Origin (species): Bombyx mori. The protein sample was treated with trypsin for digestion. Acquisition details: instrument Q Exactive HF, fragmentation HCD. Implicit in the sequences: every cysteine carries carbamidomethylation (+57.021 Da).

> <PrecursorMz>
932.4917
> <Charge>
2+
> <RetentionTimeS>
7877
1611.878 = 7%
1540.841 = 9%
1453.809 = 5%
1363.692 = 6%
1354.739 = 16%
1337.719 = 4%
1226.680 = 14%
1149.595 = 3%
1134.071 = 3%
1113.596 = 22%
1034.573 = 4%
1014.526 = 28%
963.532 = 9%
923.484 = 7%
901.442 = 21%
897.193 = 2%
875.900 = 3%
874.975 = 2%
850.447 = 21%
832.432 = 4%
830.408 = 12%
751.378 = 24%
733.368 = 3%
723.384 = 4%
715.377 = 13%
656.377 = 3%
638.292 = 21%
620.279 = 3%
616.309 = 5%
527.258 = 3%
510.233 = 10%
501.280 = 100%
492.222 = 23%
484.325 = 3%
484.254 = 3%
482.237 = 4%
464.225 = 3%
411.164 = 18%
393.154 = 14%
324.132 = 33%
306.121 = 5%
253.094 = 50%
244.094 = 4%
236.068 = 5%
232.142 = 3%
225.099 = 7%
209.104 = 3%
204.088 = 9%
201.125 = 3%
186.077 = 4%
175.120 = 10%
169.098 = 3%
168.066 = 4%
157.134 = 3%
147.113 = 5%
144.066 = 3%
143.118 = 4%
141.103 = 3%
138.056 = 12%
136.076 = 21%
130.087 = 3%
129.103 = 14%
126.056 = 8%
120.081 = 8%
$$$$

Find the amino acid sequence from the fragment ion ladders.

Converting the precursor at m/z 932.4917 (2+) to neutral mass gives 1862.969 Da.

y fragments, read from the C-terminus, starting with one water and one proton (19.018):
y1 175.120: +156.102 = R
y2 232.142: +57.022 = G
y(n) 501.280: +269.138 = a gap, not read here
y(n) 616.309: +115.029 = D
y(n) 715.377: +99.068 = V
y(n) 830.408: +115.031 = D
y(n) 901.442: +71.034 = A
y(n) 1014.526: +113.084 = L/I
y(n) 1113.596: +99.070 = V
y(n) 1226.680: +113.084 = L/I
y(n) 1354.739: +128.059 = Q
y(n) 1453.809: +99.070 = V
y(n) 1540.841: +87.032 = S
y(n) 1611.878: +71.037 = A
The gap from the last y ion to the whole peptide (MH+) is 252.10, which corresponds to a gap that could be D + H

We read the b series from the N-terminus, starting from a proton (1.007):
b2 253.094: +252.087 = a gap that could be D + H
b3 324.132: +71.038 = A
b4 411.164: +87.032 = S
b5 510.233: +99.069 = V
b6 638.292: +128.059 = Q
b7 751.378: +113.086 = L/I
b8 850.447: +99.069 = V
b9 963.532: +113.085 = L/I
b10 1034.573: +71.041 = A
b11 1149.595: +115.022 = D
b13 1363.692: +214.097 = a gap that could be D + V

Combined: [gap 252.087]ASVQLVLADVD[gap 269.138]GR. These steps give only the mass of each gap. L stands for leucine or isoleucine, which have the same mass.

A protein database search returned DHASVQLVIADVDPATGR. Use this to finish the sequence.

Gap 252.087 -> DH (252.086)
Gap 269.138 -> PAT (269.138)
The peptide's calculated mass is 1862.949 Da.

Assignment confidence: very high, 99%
Peak identities: [(141.103, "PA-28 internal"), (169.098, "PA internal"), (175.120, "y1"), (209.104, "HA internal"), (225.099, "a2"), (232.142, "y2"), (253.094, "b2"), (306.121, "b3-18"), (324.132, "b3"), (393.154, "b4-18"), (411.164, "b4"), (482.237, "a5"), (484.254, "y5-17"), (492.222, "b5-18"), (501.280, "y5"), (510.233, "b5"), (616.309, "y6"), (620.279, "b6-18"), (638.292, "b6"), (715.377, "y7"), (723.384, "a7"), (733.368, "b7-18"), (751.378, "b7"), (830.408, "y8"), (832.432, "b8-18"), (850.447, "b8"), (874.975, "y17^2+"), (901.442, "y9"), (923.484, "precursor-18^2+"), (963.532, "b9"), (1014.526, "y10"), (1034.573, "b10"), (1113.596, "y11"), (1149.595, "b11"), (1226.680, "y12"), (1337.719, "y13-17"), (1354.739, "y13"), (1363.692, "b13"), (1453.809, "y14"), (1540.841, "y15"), (1611.878, "y16")]